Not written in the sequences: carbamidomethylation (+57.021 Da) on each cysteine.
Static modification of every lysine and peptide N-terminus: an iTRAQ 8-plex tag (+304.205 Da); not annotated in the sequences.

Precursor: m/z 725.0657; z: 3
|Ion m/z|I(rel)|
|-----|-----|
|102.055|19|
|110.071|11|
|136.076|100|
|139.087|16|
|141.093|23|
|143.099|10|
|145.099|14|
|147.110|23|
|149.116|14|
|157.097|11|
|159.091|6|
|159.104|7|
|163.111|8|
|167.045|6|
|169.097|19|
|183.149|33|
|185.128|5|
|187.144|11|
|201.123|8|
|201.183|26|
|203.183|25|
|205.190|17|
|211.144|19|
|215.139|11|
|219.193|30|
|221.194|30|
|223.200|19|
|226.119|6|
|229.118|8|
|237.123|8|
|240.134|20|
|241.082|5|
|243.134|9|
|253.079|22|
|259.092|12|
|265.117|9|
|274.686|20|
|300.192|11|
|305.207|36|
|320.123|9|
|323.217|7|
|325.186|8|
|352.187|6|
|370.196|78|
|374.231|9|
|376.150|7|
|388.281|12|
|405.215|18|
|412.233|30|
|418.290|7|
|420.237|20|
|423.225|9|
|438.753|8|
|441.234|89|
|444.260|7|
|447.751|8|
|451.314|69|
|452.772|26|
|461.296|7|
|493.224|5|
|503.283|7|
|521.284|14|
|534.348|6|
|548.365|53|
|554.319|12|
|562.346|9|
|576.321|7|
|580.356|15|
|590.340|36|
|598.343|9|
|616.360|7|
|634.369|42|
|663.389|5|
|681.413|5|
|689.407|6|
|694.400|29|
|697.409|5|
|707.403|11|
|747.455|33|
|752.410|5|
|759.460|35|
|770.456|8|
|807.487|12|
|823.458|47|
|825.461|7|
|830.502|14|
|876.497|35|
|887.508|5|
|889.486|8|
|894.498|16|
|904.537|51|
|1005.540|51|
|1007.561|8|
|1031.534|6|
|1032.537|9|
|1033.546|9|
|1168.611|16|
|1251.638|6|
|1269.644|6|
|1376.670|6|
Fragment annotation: [(451.31, "y1"), (580.36, "y2"), (694.40, "y3"), (807.49, "y4"), (904.54, "y5"), (452.77, "y5^2+"), (420.24, "b1"), (521.28, "b2"), (634.37, "b3"), (747.46, "b4"), (876.50, "b5"), (1005.54, "b6"), (1168.61, "b7"), (1269.64, "b8"), (562.35, "y2-18"), (887.51, "y5-17"), (444.26, "y5-17^2+"), (576.32, "y7-17^2+"), (503.28, "b2-18"), (616.36, "b3-18"), (1251.64, "b8-18"), (325.19, "int PLN"), (102.06, "imm. E"), (136.08, "imm. Y")]
Sequence: DTLLEEYTPLNEK
Assignment confidence: 99%
Molecular formula: C83[13C]14H157N21[15N]2O32
Calculated mass: 2172.1775 Da
Error: -1.0 ppm
Intensity explained: 33%
Bond coverage: 12 of 12
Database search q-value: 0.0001
Taxon: Penaeus vannamei
Measured neutral mass: 2172.175 Da
Peptide ends: one end was not made by the enzyme
Order not fixed by the main ion series: none

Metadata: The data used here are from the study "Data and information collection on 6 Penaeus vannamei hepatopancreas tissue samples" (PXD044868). The sample analysed here came from Penaeus vannamei. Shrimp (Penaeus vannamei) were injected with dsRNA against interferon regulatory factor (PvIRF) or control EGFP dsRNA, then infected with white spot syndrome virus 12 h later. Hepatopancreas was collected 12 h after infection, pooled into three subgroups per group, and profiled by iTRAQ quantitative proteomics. Sample conditions: material: hepatopancreas; treatment: white spot syndrome virus infection; time: 12 h post infection. Proteins were subjected to digestion with trypsin. The spectra were recorded on Q Exactive HF.